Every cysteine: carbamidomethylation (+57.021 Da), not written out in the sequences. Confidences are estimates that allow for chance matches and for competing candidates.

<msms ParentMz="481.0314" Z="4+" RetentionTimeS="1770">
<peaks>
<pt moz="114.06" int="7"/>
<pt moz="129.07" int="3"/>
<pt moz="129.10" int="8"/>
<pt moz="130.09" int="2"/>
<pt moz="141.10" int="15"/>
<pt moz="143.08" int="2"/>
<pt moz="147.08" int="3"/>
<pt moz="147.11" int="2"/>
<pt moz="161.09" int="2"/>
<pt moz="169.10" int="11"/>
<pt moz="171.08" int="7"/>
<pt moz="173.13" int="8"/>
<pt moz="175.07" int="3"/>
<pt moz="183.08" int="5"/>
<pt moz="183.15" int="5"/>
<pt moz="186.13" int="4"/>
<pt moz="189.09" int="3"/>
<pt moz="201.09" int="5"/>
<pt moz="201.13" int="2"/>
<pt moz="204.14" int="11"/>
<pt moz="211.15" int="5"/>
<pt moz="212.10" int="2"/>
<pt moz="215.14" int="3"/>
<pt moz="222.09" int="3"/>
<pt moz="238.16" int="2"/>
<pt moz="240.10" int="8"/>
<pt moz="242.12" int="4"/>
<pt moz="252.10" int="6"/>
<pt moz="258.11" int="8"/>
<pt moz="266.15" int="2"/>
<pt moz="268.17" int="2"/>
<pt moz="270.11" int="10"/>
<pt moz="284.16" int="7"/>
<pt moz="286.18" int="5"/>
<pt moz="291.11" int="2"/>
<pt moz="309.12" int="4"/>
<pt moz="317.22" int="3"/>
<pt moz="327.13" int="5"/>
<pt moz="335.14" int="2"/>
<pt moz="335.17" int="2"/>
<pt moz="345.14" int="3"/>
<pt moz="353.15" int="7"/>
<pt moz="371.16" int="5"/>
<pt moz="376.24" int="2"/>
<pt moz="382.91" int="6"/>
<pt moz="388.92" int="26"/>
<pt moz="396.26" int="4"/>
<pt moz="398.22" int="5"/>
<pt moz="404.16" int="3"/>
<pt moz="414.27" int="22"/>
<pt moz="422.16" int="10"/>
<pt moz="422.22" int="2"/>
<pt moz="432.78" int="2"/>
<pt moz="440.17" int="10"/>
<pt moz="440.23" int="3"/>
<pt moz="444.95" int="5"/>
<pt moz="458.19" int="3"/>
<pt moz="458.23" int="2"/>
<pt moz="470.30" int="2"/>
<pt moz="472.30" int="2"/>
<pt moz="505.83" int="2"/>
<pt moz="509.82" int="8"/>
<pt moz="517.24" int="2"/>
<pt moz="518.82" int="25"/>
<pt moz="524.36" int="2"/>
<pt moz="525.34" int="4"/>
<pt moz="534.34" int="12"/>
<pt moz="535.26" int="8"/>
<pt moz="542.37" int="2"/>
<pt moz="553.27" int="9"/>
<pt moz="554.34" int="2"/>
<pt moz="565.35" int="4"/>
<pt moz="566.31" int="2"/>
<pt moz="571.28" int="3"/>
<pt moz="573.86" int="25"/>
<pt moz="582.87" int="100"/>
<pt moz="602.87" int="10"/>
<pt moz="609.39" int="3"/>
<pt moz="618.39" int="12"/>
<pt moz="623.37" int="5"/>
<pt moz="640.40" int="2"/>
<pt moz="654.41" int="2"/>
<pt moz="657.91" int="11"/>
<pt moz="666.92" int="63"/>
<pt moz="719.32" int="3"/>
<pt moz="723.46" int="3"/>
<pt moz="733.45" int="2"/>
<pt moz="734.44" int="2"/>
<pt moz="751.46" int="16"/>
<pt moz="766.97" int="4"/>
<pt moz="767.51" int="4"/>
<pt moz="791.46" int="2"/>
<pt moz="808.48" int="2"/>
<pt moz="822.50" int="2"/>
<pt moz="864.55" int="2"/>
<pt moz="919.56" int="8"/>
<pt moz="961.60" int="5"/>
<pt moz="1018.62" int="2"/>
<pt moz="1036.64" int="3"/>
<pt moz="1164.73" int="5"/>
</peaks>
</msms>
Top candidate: (+42.01)-ASSTSLPAPGSRPKKPLGK
Confidence in the match: 0.99
Modifications: acetylation on the N-terminus | Bond coverage: 14 of 18 | Protein's organism: Homo sapiens | Precursor neutral mass: 1920.096 Da | Order taken from the database: S3-T4, S11-K14
Peak identities: 147.11 -> y1, 204.14 -> y2, 317.22 -> y3, 414.27 -> y4, 542.37 -> y5, 505.83 -> y9^2+, 534.34 -> y10^2+, 1164.73 -> y11, 582.87 -> y11^2+, 388.92 -> y11^3+, 618.39 -> y12^2+, 666.92 -> y13^2+, 444.95 -> y13^3+, 723.46 -> y14^2+, 766.97 -> y15^2+, 114.06 -> b1, 201.09 -> b2, 129.10 -> y1-18, 130.09 -> y1-17, 186.13 -> y2-18, 396.26 -> y4-18, 573.86 -> y11-18^2+, 609.39 -> y12-18^2+, 657.91 -> y13-18^2+, 183.08 -> b2-18, 270.11 -> b3-18, 371.16 -> b4-18, 458.19 -> b5-18, 571.28 -> b6-18, 141.10 -> int PA-28, 147.08 -> int SS-28, 161.09 -> int ST-28, 169.10 -> int PA, 171.08 -> int ST-18, 173.13 -> int SL-28, 175.07 -> int SS, 183.15 -> int LP-28, 189.09 -> int ST, 201.13 -> int SL, 211.15 -> int LP, 242.12 -> int PGS, 266.15 -> int PAP, 268.17 -> int PLG, 398.22 -> int PGSR, 566.31 -> int PAPGSR, 623.37 -> int PGSRPK

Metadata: The sample material stems from Homo sapiens. Protein cleavage by trypsin. The fragments were produced by HCD.